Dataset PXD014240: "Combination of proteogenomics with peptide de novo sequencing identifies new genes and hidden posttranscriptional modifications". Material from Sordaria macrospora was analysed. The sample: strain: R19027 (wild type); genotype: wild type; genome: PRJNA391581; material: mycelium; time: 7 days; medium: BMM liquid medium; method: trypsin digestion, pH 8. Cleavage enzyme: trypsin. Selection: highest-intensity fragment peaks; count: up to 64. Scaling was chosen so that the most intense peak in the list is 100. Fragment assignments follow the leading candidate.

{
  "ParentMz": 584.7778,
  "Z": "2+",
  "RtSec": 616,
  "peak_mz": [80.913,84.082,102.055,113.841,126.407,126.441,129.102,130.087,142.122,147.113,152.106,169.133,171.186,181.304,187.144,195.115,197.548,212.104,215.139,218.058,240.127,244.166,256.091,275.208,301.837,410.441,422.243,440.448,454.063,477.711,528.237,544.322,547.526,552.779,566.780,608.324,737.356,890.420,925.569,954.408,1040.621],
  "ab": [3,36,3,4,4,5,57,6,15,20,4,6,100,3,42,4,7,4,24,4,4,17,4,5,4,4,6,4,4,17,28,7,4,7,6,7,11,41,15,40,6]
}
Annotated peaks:
y1 147.113
y2 275.208
y3 422.243
y4 608.324
y7 954.408
y7²⁺ 477.711
y8²⁺ 528.237
b2 215.139
y1-H2O 129.102
y1-NH3 130.087
y4-CH4SO 544.322
y7-CH4SO 890.420
a2 187.144
a3 244.166
parent-CH4SO²⁺ 552.779
Imm-K-NH3 84.082
Imm-E 102.055
Leading candidate: LTGC(cam)EWM(ox)KK
Estimated probability: 0.99
Mods: carbamidomethylation on C4 and oxidation on M7
Elemental formula: C50H81N13O15S2
Intensity explained: 61%
Protein: Uncharacterized protein (SMACR_03041, A0A8S8ZVW5)
Position in protein: 88-96
Protein's organism: Sordaria macrospora
Residues whose order the peaks leave open: G3-E5